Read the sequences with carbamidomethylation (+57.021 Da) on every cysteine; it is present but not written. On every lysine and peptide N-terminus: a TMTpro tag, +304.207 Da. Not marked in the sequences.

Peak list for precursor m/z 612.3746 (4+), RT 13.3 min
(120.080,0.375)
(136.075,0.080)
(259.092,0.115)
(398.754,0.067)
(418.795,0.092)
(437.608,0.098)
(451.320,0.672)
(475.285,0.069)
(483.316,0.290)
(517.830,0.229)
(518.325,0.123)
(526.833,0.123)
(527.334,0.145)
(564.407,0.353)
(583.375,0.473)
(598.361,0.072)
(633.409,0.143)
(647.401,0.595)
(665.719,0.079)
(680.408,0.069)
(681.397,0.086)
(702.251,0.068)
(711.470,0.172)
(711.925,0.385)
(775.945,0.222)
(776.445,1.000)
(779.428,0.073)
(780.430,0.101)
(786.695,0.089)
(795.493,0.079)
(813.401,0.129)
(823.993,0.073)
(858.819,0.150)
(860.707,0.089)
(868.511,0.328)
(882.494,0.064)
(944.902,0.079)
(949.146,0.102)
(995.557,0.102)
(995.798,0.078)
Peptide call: KVESLQEEIAFLK, probability 0.99
PTMs: only the fixed ones; Chemical formula: C94[13C]21H191N19[15N]6O31; Precursor mass error: +1.2 ppm; Bond coverage: 10 of 12; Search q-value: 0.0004; Protein: Vimentin (VIM, P08670); Location: 223-235; Observed mass: 2445.469 Da; Residues whose order the peaks leave open: K1-V2, I9-A10
Labelled peaks: 451.320 = y1, 564.407 = y2, 711.470 = y3, 418.795 = b2^2+, 483.316 = b3^2+, 526.833 = b4^2+, 583.375 = b5^2+, 647.401 = b6^2+, 711.925 = b7^2+, 776.445 = b8^2+, 868.511 = b10^2+, 517.830 = b4-H2O^2+, 518.325 = b4-NH3^2+, 259.092 = internal EE, 120.080 = imm. F, 527.334 = b4^2+ M+1

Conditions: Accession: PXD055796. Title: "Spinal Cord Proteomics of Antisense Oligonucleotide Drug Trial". The sample analysed here came from Homo sapiens. The sample: run type: fraction series; material: spinal cord tissue; extract: high-pH reversed-phase peptide fraction; fraction: 05. Digestion of the proteins employed trypsin. For these measurements the instrument was Orbitrap Astral and fragmentation was done by HCD.